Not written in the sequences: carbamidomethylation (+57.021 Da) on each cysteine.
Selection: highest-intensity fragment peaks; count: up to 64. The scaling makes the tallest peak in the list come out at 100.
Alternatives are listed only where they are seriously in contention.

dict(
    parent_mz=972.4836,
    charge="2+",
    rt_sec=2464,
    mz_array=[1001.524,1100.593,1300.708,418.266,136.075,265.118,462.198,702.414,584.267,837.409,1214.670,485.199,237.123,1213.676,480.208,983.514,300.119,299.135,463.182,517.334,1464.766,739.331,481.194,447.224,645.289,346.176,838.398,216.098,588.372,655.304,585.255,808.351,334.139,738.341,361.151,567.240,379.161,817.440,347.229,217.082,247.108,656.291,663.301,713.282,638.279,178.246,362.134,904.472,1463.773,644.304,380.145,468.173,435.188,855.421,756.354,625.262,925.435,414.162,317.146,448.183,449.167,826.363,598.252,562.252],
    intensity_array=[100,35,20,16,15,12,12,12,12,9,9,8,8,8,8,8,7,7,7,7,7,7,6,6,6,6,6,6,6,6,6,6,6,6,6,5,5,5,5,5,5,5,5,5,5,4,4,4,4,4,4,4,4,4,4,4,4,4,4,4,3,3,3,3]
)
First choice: YTN[Deamidated]TYSIVPSDNAVATVK - very low, 30%; YTNTYSIVPSDNAVATVK at M+1 - very low, 30%
Assigned peaks for the leading candidate:
immonium Y 136.075
internal TN[Deamidated] 217.082
a2 237.123
b2-H2O 247.108
b2 265.118
internal PSD 300.119
y3 347.229
b3-H2O 362.134
b3 380.145
internal PSDN 414.162
y4 418.266
b4-H2O 463.182
b4 481.194
internal PSDNA 485.199
y5 517.334
internal PSDNAV 584.267
y6 588.372
y7 702.414
b6-H2O 713.282
y8 817.440
b7-H2O 826.363
y9 904.472
b8-H2O 925.435
y10-H2O 983.514
y10 1001.524
y11 1100.593
y12 1213.676
y12 isotope 1214.670
y13 1300.708
y14 1463.773
y14 isotope 1464.766

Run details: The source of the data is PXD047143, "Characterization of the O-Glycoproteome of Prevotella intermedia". The origin of the sample is Prevotella intermedia ATCC 25611 = DSM 20706. Sample conditions: strain: ATCC 25611. The digest was prepared with trypsin. Instrument: Orbitrap Fusion Lumos.